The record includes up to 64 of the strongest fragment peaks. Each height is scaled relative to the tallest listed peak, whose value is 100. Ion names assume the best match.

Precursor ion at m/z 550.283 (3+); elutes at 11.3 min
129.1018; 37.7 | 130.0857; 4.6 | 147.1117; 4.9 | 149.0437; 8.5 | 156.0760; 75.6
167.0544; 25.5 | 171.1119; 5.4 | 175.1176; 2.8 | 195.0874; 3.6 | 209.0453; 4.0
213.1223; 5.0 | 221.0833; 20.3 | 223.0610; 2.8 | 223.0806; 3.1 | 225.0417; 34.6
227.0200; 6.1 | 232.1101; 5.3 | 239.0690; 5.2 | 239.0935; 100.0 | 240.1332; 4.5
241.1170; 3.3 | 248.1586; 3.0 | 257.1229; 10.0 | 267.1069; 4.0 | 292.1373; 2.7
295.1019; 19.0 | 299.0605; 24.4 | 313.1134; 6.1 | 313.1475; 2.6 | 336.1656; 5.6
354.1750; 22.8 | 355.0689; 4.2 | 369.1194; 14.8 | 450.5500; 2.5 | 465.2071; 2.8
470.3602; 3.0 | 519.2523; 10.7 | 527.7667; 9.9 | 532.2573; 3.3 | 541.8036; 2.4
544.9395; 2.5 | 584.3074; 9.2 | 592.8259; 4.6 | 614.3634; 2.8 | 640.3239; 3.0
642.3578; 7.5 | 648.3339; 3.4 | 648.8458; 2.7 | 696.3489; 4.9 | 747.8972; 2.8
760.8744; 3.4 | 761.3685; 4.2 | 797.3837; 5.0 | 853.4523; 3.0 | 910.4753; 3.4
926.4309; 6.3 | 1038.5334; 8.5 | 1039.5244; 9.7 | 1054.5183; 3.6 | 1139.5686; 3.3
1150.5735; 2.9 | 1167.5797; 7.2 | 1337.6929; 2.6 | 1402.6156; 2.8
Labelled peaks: 156.0760 y1; 257.1229 y2; 354.1750 y3; 532.2573 y9^2+; 696.3489 y12^2+; 760.8744 y13^2+; 1054.5183 b9; 527.7667 b9^2+; 584.3074 b10^2+; 648.3339 b11^2+; 336.1656 y3-18; 465.2071 y4-17; 240.1332 b2-18; 241.1170 b2-17; 519.2523 b9-17^2+; 1150.5735 b10-17
Peptide call: KETARPQQDLQPTH
Conf.: 0.99
Molecular formula: C69H113N23O24; Matched intensity: 28%; Backbone bonds with an ion: 8 of 13; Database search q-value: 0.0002; Protein: Threonine--tRNA ligase (thrS, A0A0K2G831); Taxon: Nitrospira moscoviensis; Stretches of unproven order: T3-R5, P6-D9

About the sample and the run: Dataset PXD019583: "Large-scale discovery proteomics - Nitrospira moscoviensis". The sample was taken from Nitrospira moscoviensis. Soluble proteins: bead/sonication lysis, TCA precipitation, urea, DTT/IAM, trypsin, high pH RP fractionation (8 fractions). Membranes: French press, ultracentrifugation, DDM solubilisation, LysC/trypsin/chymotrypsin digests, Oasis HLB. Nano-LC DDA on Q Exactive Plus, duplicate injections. The sample: run type: fraction series; strain: M-1; genome: NZ_CP011801.1; material: cells; medium: NOB mineral salts medium with nitrite; setting: membrane bioreactor, steady state; extract: soluble protein fraction, high pH reversed-phase fractionated; fraction: high pH fraction 2. The protease used was trypsin.